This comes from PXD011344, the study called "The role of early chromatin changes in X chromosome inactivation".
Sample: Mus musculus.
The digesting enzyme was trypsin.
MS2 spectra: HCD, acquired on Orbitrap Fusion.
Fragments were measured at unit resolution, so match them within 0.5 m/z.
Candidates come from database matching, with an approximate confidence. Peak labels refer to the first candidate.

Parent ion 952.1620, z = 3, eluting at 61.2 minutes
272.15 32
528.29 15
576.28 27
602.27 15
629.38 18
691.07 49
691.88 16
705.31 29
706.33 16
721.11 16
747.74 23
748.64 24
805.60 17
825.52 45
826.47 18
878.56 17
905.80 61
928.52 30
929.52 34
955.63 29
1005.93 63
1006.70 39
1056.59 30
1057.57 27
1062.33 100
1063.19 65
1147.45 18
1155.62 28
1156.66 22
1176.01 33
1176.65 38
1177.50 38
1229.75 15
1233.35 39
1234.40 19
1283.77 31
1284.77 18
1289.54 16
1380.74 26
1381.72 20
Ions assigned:
y2 +PR 272.15
y4 +QK 528.29
y5 +T 629.38
y7 +PV 825.52
y8 +C 928.52
y9 +Q 1056.59
y10 +V 1155.62
y12 +GA 1283.77
y13 +P 1380.74
y13(2+) 691.07
y14(2+) +N 747.74
y15(2+) +D 805.60
y17(2+) +SI 905.80
y19(2+) +TV 1005.93
y20(2+) +L 1062.33
y22(2+) +GI 1147.45
y23(2+) +G 1176.01
b7-NH3 602.27
y7 13C 826.47
y10 13C 1156.66
y12 13C 1284.77
y13 13C 1381.72
Candidates: {"TSTTNGGILTVSIDNPGAVQCPVTQKPR": "99%"}
Theoretical neutral mass: 2853.4655 Da
Mass error: -0.4 ppm
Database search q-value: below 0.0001
Observed mass: 2853.464 Da